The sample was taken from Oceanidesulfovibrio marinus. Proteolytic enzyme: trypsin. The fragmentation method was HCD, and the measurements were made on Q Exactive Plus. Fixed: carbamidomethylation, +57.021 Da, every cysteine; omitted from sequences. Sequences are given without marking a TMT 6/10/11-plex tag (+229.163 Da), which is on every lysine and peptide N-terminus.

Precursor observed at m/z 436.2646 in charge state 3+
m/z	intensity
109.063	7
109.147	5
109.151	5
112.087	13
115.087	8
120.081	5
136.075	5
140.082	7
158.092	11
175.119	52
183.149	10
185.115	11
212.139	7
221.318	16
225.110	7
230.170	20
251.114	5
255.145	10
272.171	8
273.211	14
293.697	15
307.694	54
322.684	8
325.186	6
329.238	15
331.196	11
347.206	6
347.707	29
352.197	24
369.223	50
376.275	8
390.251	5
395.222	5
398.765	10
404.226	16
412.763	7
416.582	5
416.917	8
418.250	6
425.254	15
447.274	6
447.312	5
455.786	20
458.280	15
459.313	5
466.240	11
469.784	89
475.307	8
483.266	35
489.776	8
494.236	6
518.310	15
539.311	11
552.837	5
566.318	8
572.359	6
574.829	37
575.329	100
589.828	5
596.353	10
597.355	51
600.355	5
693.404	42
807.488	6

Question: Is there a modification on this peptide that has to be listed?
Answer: No.

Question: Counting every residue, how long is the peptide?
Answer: A total of 9 residues.

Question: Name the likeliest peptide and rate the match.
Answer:
1. VERPLNPPR, probability 99%

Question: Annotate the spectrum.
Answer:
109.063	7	none
109.147	5	none
109.151	5	none
112.087	13	imm R-17
115.087	8	none
120.081	5	none
136.075	5	none
140.082	7	none
158.092	11	y1-17
175.119	52	y1
183.149	10	none
185.115	11	y3^2
212.139	7	none
221.318	16	none
225.110	7	none
230.170	20	whole tag
251.114	5	none
255.145	10	y2-17
272.171	8	y2
273.211	14	none
293.697	15	none
307.694	54	b3^2
322.684	8	none
325.186	6	internal-PLN
329.238	15	b1
331.196	11	none
347.206	6	y6^2
347.707	29	b4-17^2
352.197	24	y3-17
369.223	50	y3
376.275	8	none
390.251	5	none
395.222	5	none
398.765	10	none
404.226	16	none
412.763	7	b5^2
416.582	5	none
416.917	8	none
418.250	6	none
425.254	15	y7^2
447.274	6	none
447.312	5	none
455.786	20	none
458.280	15	b2
459.313	5	none
466.240	11	y4-17
469.784	89	b6^2
475.307	8	none
483.266	35	y4
489.776	8	y8^2
494.236	6	none
518.310	15	b7^2
539.311	11	none
552.837	5	none
566.318	8	none
572.359	6	none
574.829	37	none
575.329	100	none
589.828	5	none
596.353	10	y5
597.355	51	b3-17
600.355	5	none
693.404	42	y6
807.488	6	b5-17